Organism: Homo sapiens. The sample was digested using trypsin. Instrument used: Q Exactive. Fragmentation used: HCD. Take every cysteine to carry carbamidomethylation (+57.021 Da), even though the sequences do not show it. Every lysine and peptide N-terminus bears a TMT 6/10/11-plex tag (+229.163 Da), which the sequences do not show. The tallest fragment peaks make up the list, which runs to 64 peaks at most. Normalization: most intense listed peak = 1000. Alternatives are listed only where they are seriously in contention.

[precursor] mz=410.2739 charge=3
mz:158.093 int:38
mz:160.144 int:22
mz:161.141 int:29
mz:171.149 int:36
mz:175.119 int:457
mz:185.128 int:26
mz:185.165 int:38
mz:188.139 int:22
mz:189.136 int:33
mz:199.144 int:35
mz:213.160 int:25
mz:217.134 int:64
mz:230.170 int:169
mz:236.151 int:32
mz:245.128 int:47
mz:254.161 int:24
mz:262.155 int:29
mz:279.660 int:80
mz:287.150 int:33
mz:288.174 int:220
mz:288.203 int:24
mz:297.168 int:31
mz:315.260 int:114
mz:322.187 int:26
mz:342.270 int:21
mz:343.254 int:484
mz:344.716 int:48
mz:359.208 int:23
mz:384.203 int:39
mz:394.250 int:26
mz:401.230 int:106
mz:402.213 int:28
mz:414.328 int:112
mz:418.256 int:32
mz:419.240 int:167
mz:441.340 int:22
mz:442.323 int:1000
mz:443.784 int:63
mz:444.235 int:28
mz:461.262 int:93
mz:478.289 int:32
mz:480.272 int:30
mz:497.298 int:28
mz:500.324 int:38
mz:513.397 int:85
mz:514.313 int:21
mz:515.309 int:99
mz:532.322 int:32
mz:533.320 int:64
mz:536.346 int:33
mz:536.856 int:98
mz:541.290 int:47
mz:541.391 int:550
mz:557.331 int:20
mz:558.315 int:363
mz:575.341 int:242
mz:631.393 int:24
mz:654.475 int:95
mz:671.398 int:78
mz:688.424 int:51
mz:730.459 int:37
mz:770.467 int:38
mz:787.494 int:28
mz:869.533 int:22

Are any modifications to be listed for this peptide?
None.

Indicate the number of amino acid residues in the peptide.
8 amino acid residues.

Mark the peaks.
175.12 [y1 +R] | 478.29 [y3 +FR] | 575.34 [y4 +P] | 288.17 [y4^2] | 688.42 [y5 +L] | 344.72 [y5^2] | 787.49 [y6 +V] | 394.25 [y6^2] | 443.78 [y7^2 +V] | 343.25 [b1 +L] | 442.32 [b2 +V] | 541.39 [b3 +V] | 654.48 [b4 +L] | 158.09 [y1-NH3] | 461.26 [y3-NH3] | 557.33 [y4-H2O] | 558.32 [y4-NH3] | 279.66 [y4-NH3^2] | 671.40 [y5-NH3] | 770.47 [y6-NH3] | 869.53 [y7-NH3] | 315.26 [a1] | 414.33 [a2] | 513.40 [a3] | 171.15 [int. VV-CO] | 185.17 [int. VL-CO] | 199.14 [int. VV] | 213.16 [int. VL] | 217.13 [int. PF-CO] | 245.13 [int. PF] | 401.23 [int. PFR] | 514.31 [int. LPFR] | 230.17 [tag ion]

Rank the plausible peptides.
LVVLPFRR
P(correct): 99%

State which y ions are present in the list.
y1, y3, y4, y5, y6 and y7.

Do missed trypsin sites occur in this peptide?
1 missed: after R7.

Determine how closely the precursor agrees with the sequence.
Calculated m/z 410.2746 implies an error of -1.6 ppm.

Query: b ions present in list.
b1, b2, b3 and b4.